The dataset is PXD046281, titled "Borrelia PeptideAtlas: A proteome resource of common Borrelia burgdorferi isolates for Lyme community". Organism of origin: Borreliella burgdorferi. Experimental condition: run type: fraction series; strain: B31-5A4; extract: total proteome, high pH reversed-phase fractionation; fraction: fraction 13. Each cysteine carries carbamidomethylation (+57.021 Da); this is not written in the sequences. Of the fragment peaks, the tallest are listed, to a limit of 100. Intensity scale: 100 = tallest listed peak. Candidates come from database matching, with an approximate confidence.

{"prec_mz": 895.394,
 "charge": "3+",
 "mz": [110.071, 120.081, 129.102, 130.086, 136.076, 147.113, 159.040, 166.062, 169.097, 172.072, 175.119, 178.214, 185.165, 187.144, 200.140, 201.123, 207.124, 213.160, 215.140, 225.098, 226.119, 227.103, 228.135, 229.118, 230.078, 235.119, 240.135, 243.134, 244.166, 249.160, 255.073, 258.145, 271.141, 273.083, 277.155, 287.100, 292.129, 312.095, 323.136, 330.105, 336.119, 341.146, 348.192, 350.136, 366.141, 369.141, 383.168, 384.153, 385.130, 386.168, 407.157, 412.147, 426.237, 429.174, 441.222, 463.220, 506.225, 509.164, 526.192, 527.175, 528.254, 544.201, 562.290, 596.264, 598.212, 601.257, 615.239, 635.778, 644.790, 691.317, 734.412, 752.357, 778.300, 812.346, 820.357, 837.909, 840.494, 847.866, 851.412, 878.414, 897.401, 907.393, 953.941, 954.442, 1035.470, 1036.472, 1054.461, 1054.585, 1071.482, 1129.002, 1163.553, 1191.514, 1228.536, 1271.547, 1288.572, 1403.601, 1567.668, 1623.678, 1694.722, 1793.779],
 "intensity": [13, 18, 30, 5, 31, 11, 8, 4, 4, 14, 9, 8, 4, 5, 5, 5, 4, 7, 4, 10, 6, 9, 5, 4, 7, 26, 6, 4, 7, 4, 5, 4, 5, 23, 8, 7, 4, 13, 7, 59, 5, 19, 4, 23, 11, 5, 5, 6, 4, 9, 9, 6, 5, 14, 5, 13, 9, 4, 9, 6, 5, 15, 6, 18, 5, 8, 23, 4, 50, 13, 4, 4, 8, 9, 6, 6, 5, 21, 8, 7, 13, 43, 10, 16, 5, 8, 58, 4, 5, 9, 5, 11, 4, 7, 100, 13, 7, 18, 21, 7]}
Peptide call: [+42.0106]-DN[+0.9840]GVDAYLVAGYDPHFSEYSHER
P(correct): 0.99
Modified residues: acetylation on the N-terminus and deamidation on N2; Chemical formula: C119H162N30O42; Explained intensity: 55%; Neutral mass: 2683.160 Da
Fragment annotation:
110.071: H immonium
120.081: F immonium
136.076: Y immonium
175.119: y1
185.165: LV-CO internal
207.124: PH-CO internal
213.160: LV internal
225.098: SH internal
228.135: VAG internal
235.119: PH internal
249.160: YL-CO internal
277.155: YL internal
292.129: AGY internal
336.119: GYD internal
348.192: AYL internal
350.136: DAY internal
407.157: AGYD internal
441.222: y3
463.220: DAYL internal
528.254: y4
596.264: y9^2
644.790: y10^2
691.317: y5
812.346: y13^2
820.357: y6
847.866: y14^2
897.401: y15^2
907.393: y7
953.941: y16^2
954.442: y16^2 iso1
1035.470: y17^2
1054.461: y8
1191.514: y9
1271.547: y10-NH3
1288.572: y10
1403.601: y11
1623.678: y13
1694.722: y14
1793.779: y15